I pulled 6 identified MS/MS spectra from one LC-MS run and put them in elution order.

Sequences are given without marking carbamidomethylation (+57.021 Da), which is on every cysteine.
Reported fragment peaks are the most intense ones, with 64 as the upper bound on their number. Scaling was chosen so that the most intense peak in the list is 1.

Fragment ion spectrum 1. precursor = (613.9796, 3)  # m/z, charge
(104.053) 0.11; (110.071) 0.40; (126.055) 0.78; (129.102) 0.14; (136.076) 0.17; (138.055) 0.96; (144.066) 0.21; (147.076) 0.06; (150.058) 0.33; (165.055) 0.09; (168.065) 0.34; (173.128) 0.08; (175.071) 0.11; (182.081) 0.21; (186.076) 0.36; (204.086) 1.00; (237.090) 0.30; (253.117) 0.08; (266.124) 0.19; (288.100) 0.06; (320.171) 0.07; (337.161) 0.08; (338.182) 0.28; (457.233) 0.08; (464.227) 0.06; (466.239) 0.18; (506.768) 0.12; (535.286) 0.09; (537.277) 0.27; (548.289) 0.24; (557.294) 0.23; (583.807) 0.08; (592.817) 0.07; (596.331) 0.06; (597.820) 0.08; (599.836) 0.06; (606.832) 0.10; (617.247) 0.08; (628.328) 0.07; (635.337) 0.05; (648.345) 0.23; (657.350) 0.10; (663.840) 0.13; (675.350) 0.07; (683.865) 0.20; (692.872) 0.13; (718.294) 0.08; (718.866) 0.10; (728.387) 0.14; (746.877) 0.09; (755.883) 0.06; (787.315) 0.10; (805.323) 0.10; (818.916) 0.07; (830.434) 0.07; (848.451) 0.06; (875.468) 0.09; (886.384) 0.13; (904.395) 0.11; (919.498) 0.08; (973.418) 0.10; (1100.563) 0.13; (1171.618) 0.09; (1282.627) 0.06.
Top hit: TVHQAPVAAHTVTAAY and O-linked sugar of composition HexNAc1 (+203.079 Da), position not fixed by the fragments
Confidence in the match: 0.90
Peak assignments: [(182.081, "y1"), (253.117, "y2"), (1100.563, "y11"), (1171.618, "y12"), (718.866, "y14++"), (338.182, "b3"), (466.239, "b4"), (537.277, "b5"), (875.468, "b9"), (506.768, "b10++"), (557.294, "b11++"), (606.832, "b12++"), (657.350, "b13++"), (692.872, "b14++"), (728.387, "b15++"), (1282.627, "y13-NH3"), (320.171, "b3-H2O"), (548.289, "b11-H2O++"), (597.820, "b12-H2O++"), (648.345, "b13-H2O++"), (683.865, "b14-H2O++"), (173.128, "a2"), (138.055, "oxonium HexNAc fragment"), (144.066, "oxonium HexNAc fragment"), (168.065, "oxonium HexNAc-2H2O"), (186.076, "oxonium HexNAc-H2O"), (204.086, "oxonium HexNAc"), (818.916, "Y0++"), (266.124, "internal-HQ"), (337.161, "internal-HQA"), (110.071, "imm(H)"), (136.076, "imm(Y)")]

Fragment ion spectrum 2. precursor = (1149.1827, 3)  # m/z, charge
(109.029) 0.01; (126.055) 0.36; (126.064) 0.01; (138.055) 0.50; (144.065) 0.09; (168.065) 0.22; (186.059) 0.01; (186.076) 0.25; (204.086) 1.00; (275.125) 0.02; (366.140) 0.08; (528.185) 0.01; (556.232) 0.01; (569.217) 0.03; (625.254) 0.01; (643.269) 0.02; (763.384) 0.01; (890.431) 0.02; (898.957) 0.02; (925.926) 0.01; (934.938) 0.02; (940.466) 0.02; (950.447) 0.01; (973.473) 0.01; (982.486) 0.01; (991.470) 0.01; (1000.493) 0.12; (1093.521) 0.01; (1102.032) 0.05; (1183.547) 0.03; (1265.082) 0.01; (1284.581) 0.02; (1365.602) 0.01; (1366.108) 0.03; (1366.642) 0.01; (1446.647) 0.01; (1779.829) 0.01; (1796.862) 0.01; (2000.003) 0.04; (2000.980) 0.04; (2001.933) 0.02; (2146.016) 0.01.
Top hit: HHSGHSPPISSQN[Glycan:HexNAc5Hex3Fuc1]VTVL picked at isotope +1
Confidence in the match: 0.90
Peak assignments: [(275.125, "b2"), (556.232, "b5"), (643.269, "b6"), (950.447, "b9"), (1366.642, "b13"), (625.254, "b6-H2O"), (138.055, "oxonium HexNAc fragment"), (144.065, "oxonium HexNAc fragment"), (168.065, "oxonium HexNAc-2H2O"), (186.076, "oxonium HexNAc-H2O"), (204.086, "oxonium HexNAc"), (366.140, "oxonium HexHexNAc"), (528.185, "oxonium Hex2HexNAc"), (898.957, "Y0++"), (1000.493, "Y1++"), (1102.032, "Y2++"), (2000.003, "Y1"), (2146.016, "Y1+Fuc")]

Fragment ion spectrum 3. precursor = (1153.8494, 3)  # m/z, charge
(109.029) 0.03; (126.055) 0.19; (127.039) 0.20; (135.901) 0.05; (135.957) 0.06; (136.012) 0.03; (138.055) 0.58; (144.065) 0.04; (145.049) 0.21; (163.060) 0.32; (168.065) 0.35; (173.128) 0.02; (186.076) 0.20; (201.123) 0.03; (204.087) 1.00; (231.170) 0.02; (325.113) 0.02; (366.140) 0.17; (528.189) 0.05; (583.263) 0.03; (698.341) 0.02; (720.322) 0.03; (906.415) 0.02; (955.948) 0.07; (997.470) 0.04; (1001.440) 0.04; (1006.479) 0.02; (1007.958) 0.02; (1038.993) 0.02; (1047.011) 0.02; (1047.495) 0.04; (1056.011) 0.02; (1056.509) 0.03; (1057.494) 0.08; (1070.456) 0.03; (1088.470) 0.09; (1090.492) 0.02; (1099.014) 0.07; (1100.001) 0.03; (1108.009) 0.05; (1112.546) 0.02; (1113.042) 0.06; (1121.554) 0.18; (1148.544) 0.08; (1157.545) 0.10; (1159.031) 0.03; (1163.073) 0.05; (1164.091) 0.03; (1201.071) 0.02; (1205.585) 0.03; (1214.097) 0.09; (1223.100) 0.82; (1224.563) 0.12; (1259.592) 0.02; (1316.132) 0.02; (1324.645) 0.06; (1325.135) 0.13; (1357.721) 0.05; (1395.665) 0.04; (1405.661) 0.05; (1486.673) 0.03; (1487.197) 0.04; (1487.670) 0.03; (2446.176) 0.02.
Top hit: TCALHHSGHSPPISSQN[Glycan:HexNAc2Hex5]VTVL picked at isotope +1
Confidence in the match: 0.90
Peak assignments: [(231.170, "y2"), (583.263, "b5"), (720.322, "b6"), (1001.440, "b9"), (1088.470, "b10"), (1395.665, "b13"), (698.341, "b13++"), (906.415, "b17++"), (955.948, "b18++"), (1006.479, "b19++"), (1056.011, "b20++"), (1070.456, "b10-H2O"), (997.470, "b19-H2O++"), (1047.011, "b20-H2O++"), (1047.495, "b20-NH3++"), (138.055, "oxonium HexNAc fragment"), (144.065, "oxonium HexNAc fragment"), (168.065, "oxonium HexNAc-2H2O"), (186.076, "oxonium HexNAc-H2O"), (204.087, "oxonium HexNAc"), (366.140, "oxonium HexHexNAc"), (528.189, "oxonium Hex2HexNAc"), (1121.554, "Y0++"), (1223.100, "Y1++"), (1324.645, "Y2++"), (1405.661, "Y3++"), (1486.673, "Y4++"), (173.128, "internal-IS-CO"), (201.123, "internal-IS"), (1056.509, "b20++ isotope"), (1325.135, "Y2++ isotope")]

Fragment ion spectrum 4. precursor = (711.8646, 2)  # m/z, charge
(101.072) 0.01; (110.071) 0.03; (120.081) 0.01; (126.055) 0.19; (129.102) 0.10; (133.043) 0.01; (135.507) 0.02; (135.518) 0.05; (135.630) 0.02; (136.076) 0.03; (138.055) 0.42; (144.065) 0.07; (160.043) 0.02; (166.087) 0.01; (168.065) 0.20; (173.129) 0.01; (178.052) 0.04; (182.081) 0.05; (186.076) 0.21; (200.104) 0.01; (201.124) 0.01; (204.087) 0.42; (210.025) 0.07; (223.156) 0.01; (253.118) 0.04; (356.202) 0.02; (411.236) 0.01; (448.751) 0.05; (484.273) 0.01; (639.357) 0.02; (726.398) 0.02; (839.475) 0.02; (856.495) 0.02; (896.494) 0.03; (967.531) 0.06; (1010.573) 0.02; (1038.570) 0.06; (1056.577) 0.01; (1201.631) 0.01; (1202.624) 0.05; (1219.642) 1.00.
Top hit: RAQPSVSLGAAY + O-linked sugar of composition HexNAc1 (+203.079 Da) (site open)
Confidence in the match: 0.90
Peak assignments: [(182.081, "y1"), (253.118, "y2"), (356.202, "b3"), (639.357, "b6"), (839.475, "b8"), (896.494, "b9"), (448.751, "b9++"), (967.531, "b10"), (484.273, "b10++"), (1038.570, "b11"), (411.236, "b8-H2O++"), (1010.573, "a11"), (138.055, "oxonium HexNAc fragment"), (144.065, "oxonium HexNAc fragment"), (168.065, "oxonium HexNAc-2H2O"), (186.076, "oxonium HexNAc-H2O"), (204.087, "oxonium HexNAc"), (1219.642, "Y0"), (173.129, "internal-SL-CO"), (200.104, "internal-AQ"), (201.124, "internal-SL"), (101.072, "imm(Q)"), (136.076, "imm(Y)")]

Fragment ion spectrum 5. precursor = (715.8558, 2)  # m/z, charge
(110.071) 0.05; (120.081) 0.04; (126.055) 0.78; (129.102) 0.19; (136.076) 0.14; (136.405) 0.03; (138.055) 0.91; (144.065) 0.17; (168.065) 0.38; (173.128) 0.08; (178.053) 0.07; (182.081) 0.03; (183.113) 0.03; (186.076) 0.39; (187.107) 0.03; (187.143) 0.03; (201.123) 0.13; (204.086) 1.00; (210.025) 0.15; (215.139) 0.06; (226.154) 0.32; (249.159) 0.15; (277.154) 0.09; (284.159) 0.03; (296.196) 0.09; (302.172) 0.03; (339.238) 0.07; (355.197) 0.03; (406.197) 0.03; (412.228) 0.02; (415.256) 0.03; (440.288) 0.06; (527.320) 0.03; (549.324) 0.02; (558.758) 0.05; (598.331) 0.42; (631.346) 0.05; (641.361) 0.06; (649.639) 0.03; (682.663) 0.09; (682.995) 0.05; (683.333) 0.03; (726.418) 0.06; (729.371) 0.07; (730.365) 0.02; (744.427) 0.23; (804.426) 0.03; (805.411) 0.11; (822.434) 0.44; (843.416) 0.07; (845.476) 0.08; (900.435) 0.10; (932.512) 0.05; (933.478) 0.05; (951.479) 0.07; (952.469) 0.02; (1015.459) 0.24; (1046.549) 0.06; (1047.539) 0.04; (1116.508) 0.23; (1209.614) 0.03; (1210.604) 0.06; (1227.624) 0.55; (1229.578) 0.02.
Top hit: YLEPKITSNY with O-linked sugar of composition HexNAc1 (+203.079 Da) (unlocalised)
Confidence in the match: 0.90
Peak assignments: [(182.081, "y1"), (822.434, "y7"), (951.479, "y8"), (277.154, "b2"), (406.197, "b3"), (631.346, "b5"), (744.427, "b6"), (845.476, "b7"), (932.512, "b8"), (1046.549, "b9"), (804.426, "y7-H2O"), (805.411, "y7-NH3"), (1047.539, "y9-NH3"), (726.418, "b6-H2O"), (249.159, "a2"), (138.055, "oxonium HexNAc fragment"), (144.065, "oxonium HexNAc fragment"), (168.065, "oxonium HexNAc-2H2O"), (186.076, "oxonium HexNAc-H2O"), (204.086, "oxonium HexNAc"), (1227.624, "Y0"), (187.143, "internal-IT-CO"), (215.139, "internal-IT"), (226.154, "internal-PK"), (284.159, "internal-ITS-H2O"), (302.172, "internal-ITS"), (339.238, "internal-PKI"), (355.197, "internal-EPK"), (440.288, "internal-PKIT"), (527.320, "internal-PKITS"), (641.361, "internal-PKITSN"), (136.076, "imm(Y)")]

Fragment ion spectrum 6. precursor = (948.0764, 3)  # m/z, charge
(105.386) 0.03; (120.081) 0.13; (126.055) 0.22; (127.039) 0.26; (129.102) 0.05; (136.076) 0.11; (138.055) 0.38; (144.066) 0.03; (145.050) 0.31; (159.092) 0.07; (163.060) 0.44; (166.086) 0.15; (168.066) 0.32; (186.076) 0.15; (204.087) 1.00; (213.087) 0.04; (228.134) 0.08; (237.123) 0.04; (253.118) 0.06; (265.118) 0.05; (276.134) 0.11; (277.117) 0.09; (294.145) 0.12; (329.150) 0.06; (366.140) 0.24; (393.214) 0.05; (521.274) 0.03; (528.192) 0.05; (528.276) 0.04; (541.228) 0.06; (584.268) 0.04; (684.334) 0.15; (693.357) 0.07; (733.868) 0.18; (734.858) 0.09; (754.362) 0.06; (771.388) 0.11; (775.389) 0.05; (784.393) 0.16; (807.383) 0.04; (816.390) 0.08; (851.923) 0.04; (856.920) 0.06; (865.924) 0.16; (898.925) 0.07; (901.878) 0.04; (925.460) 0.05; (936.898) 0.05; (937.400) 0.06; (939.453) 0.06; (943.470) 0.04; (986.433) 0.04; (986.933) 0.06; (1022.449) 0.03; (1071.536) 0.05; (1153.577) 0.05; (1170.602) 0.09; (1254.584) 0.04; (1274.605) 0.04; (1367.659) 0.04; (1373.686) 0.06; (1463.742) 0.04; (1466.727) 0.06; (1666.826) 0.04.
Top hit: SVEVEN[Glycan:HexNAc2Hex6]ITAQVQF
Confidence in the match: 0.90
Peak assignments: [(166.086, "y1"), (294.145, "y2"), (393.214, "y3"), (521.274, "y4"), (693.357, "y6"), (771.388, "b7"), (943.470, "b9"), (1071.536, "b10"), (1170.602, "b11"), (276.134, "y2-H2O"), (277.117, "y2-NH3"), (754.362, "b7-NH3"), (925.460, "b9-H2O"), (1153.577, "b11-NH3"), (138.055, "oxonium HexNAc fragment"), (144.066, "oxonium HexNAc fragment"), (168.066, "oxonium HexNAc-2H2O"), (186.076, "oxonium HexNAc-H2O"), (204.087, "oxonium HexNAc"), (366.140, "oxonium HexHexNAc"), (528.192, "oxonium Hex2HexNAc"), (1463.742, "Y0"), (1666.826, "Y1"), (228.134, "internal-NI"), (120.081, "imm(F)")]

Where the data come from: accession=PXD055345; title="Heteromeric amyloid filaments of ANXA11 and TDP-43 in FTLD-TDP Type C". The sample originates from Homo sapiens. The enzyme used for digestion was chymotrypsin. Recorded with HCD fragmentation (instrument: Q Exactive Plus).